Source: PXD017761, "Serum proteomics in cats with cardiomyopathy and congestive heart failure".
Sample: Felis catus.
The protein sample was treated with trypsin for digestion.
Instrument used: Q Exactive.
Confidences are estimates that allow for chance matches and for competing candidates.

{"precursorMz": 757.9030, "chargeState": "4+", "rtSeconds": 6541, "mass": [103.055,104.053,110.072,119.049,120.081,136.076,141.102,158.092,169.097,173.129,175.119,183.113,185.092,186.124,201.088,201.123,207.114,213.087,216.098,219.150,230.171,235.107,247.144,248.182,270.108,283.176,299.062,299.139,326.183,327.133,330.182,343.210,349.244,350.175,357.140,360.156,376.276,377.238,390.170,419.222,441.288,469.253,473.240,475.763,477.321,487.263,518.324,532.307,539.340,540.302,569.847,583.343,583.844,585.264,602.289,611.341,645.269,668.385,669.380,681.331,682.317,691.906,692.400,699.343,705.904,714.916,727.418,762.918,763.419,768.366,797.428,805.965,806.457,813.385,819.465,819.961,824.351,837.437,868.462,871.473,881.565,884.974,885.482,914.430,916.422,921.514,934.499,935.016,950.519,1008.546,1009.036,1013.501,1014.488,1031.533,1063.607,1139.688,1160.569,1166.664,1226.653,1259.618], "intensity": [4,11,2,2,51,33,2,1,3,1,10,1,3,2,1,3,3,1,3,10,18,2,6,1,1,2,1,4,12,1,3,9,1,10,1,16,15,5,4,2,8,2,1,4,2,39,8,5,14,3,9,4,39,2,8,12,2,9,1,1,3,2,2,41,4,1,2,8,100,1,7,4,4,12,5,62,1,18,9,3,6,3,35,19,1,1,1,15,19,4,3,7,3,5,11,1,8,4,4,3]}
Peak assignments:
  175.119 y1 +R
  343.210 y3 +PA
  487.263 y5 +GS
  602.289 y6 +D
  699.343 y7 +P
  350.175 y7++
  813.385 y8 +N
  914.430 y9 +T
  1013.501 y10 +V
  1160.569 y11 +F
  377.238 b1 +(tmt)-F
  881.565 b3 +FK(tmt)
  441.288 b3++
  518.324 b5++ +PG
  583.844 b6++ +M
  705.904 b8++ +PF
  763.419 b9++ +D
  819.961 b10++ +L
  885.482 b11++ +M
  935.016 b12++ +V
  1008.546 b13++ +F
  158.092 y1-NH3
  326.183 y3-NH3
  207.114 y4-NH3++
  469.253 y5-H2O
  585.264 y6-NH3
  681.331 y7-H2O
  682.317 y7-NH3
  349.244 a1
  141.102 internal PA-CO
  169.097 internal PA
  173.129 internal VT-CO
  183.113 internal VT-H2O
  185.092 internal SP
  201.123 internal VT
  213.087 internal PD
  216.098 internal TN
  219.150 internal VF-CO
  247.144 internal VF
  270.108 internal PDG
  357.140 internal PDGS
  360.156 internal PFD
  473.240 internal PFDL
  645.269 internal PGMPFD
  104.053 imm. M
  120.081 imm. F
  230.171 whole tag
Peptide call: (tmt)-FFK(tmt)PGMPFDLMVFVTNPDGSPAR - secure, 99%
Modified residues: a TMT 6/10/11-plex tag on the N-terminus and a TMT 6/10/11-plex tag on K3; Monoisotopic mass: 3027.5756 Da; Mass error: +2.4 ppm; Source protein: Complement C3 (C3, A0ABI8ASK7); Taxon: Felis catus; Measured neutral mass: 3027.583 Da; Stretches of unproven order: F2-K3, P4-G5, P7-F8, G19-S20, P21-A22